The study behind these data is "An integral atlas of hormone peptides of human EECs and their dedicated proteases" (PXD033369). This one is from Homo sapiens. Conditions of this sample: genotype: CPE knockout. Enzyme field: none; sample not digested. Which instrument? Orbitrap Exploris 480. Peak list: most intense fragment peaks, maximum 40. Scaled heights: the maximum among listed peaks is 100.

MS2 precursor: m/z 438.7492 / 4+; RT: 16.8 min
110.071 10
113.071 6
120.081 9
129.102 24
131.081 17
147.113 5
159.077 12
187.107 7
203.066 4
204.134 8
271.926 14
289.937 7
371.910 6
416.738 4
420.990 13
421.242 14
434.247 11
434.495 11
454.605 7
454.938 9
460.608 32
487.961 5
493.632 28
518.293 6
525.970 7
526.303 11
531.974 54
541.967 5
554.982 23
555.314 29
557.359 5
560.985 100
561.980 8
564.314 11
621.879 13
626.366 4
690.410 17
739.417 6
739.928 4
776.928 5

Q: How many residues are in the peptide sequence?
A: The peptide is 16 residues long.

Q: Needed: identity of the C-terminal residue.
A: The residue is lysine (K).

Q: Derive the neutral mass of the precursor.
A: It is 1750.968 Da, since (m/z − 1.00728) × 4 gives that value.

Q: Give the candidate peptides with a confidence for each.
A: {"ASDVHEVRKVLGEKGK": "99%"}

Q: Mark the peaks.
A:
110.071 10 imm H
113.071 6 n/a
120.081 9 n/a
129.102 24 y1-H2O
131.081 17 a2
147.113 5 y1
159.077 12 b2
187.107 7 y2-NH3
203.066 4 int(SD)
204.134 8 y2
271.926 14 n/a
289.937 7 n/a
371.910 6 y10+++
416.738 4 n/a
420.990 13 y15++++
421.242 14 y15++++ iso1
434.247 11 precursor-H2O++++
434.495 11 precursor-NH3++++
454.605 7 n/a
454.938 9 n/a
460.608 32 y12+++
487.961 5 n/a
493.632 28 y13+++
518.293 6 y5
525.970 7 n/a
526.303 11 n/a
531.974 54 y14+++
541.967 5 n/a
554.982 23 n/a
555.314 29 n/a
557.359 5 y10++
560.985 100 y15+++
561.980 8 n/a
564.314 11 n/a
621.879 13 y11++
626.366 4 n/a
690.410 17 y12++
739.417 6 n/a
739.928 4 n/a
776.928 5 n/a